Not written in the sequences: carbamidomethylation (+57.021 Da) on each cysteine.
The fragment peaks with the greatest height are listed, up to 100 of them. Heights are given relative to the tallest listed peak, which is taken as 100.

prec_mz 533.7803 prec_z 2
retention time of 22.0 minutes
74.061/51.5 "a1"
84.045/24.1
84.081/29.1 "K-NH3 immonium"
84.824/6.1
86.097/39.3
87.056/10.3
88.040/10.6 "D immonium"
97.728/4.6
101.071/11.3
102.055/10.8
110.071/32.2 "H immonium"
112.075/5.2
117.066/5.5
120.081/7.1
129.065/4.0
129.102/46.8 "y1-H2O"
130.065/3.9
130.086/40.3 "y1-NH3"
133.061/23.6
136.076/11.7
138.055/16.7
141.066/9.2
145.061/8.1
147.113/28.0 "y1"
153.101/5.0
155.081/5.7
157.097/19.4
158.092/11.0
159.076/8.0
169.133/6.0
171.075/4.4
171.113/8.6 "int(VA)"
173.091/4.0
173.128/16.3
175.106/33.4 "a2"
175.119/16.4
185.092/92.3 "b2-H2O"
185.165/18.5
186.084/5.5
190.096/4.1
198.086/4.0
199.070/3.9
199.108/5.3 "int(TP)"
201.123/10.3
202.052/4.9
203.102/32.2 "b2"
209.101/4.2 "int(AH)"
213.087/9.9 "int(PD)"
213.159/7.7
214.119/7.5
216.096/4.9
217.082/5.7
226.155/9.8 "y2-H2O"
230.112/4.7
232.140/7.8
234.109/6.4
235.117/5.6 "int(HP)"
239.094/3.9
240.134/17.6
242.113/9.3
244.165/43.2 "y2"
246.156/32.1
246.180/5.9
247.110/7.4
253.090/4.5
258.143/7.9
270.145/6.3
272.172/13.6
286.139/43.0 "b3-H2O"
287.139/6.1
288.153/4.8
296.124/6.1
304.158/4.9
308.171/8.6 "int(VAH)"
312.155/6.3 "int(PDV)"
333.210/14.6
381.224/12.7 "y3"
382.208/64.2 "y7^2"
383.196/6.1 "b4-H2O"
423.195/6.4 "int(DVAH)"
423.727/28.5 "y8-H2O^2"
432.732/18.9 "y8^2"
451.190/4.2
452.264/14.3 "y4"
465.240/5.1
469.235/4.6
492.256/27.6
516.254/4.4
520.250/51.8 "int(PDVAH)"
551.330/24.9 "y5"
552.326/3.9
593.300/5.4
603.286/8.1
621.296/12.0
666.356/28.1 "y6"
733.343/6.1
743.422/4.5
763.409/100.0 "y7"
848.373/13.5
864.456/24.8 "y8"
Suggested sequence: TTTPDVAHPK
Chance of being right: 0.99
Runners-up: -
Modified residues: none | Precursor mass error: +0.5 ppm | Share of listed intensity explained: 59% | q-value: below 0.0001 | Neutral mass: 1065.546 Da | Residues whose order the peaks leave open: none

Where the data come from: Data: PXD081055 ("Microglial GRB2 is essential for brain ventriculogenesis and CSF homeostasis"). organism=Mus musculus. Sample details: material: whole brain; genotype: microglia-specific Grb2 knockout (Cx3cr1-Cre Grb2 fl/fl); health: hydrocephalus. The peptides result from digestion with trypsin. The instrument in this experiment was Q Exactive Plus; ions were fragmented by HCD.